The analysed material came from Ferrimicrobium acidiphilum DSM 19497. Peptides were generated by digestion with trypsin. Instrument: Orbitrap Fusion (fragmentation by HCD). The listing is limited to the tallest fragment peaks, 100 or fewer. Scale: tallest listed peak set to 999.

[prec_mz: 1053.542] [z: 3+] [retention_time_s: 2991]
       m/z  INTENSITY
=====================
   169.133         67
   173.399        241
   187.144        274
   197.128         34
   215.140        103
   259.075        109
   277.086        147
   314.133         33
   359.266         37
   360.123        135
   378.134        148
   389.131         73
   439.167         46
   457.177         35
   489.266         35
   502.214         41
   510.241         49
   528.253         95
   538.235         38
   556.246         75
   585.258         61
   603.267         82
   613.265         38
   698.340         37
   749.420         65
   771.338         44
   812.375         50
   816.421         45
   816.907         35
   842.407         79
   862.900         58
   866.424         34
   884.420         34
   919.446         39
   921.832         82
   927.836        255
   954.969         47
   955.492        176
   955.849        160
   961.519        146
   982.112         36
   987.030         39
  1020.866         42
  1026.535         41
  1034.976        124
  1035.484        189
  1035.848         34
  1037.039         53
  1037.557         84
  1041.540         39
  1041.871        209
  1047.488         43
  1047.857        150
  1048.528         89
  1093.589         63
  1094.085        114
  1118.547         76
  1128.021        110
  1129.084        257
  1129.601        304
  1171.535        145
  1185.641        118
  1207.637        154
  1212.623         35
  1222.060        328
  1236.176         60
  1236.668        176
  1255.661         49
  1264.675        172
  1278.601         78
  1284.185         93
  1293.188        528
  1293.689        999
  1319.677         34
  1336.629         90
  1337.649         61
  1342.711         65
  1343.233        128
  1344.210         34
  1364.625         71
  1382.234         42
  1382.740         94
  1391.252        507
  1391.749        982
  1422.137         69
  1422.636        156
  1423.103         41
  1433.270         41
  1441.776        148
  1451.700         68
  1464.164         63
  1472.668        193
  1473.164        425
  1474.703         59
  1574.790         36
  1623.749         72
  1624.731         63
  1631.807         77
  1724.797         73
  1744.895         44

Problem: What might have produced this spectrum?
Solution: EM[+15.9949]TPVGGTIALTNIIGTHEPFVDQFDVLK
Posterior probability: 99%
Alternatives: -

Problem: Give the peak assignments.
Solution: b2-H2O at 259.08, b2 at 277.09, b3-CH4SO at 314.13, y3 at 359.27, b3-H2O at 360.12, b3 at 378.13, b4-H2O at 457.18, b5-H2O at 556.25, b6-H2O at 613.27, y6 at 749.42, b8-H2O at 771.34, b9-H2O at 884.42, y26+++ at 927.84, y27+++ at 961.52, y18++ at 1037.04, y19++ at 1093.59, y19++ M+1 at 1094.09, y21++ at 1185.64, y10 at 1207.64, y22++ at 1236.18, y23-H2O++ at 1255.66, y23++ at 1264.68, y24-H2O++ at 1284.19, y24++ at 1293.19, y24++ M+1 at 1293.69, y25++ at 1342.71, y26-H2O++ at 1382.23, y26-NH3++ at 1382.74, y26++ at 1391.25, y26++ M+1 at 1391.75, y27-NH3++ at 1433.27, y27++ at 1441.78, y13 at 1574.79, y14 at 1631.81, y15 at 1744.90